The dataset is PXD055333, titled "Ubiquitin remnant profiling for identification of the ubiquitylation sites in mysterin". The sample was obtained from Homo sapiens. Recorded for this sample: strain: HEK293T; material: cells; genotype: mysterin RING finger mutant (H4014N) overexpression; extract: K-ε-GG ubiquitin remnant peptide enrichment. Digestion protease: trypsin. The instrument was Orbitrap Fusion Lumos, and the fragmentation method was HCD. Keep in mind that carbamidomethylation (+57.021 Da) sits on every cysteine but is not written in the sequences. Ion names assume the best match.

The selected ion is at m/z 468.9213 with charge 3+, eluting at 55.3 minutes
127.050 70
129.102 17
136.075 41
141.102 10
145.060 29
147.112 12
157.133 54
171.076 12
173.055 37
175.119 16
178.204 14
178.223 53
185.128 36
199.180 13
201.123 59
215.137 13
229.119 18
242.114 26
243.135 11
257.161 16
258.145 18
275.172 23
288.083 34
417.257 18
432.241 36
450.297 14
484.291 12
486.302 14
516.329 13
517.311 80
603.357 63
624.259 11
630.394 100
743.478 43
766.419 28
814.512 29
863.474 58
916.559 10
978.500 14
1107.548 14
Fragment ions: 136.075 Imm-Y; 157.133 a2+; 175.119 y1+; 185.128 b2+; 417.257 y2+; 432.241 y6++; 516.329 y3+; 603.357 y4+; 766.419 y5+; 863.474 y6+; 978.500 y7+; 1107.548 y8+
Best candidate: IAIEDPYSVK[GG]R [high, 99%]
Elemental formula: C62H101N17O20
Monoisotopic mass: 1403.7409 Da
Precursor mass error: +0.8 ppm
Matched intensity: 33%
Cleavages seen: 9 of 10
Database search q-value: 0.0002
Organism: Homo sapiens
Order not fixed by the main ion series: I1-A2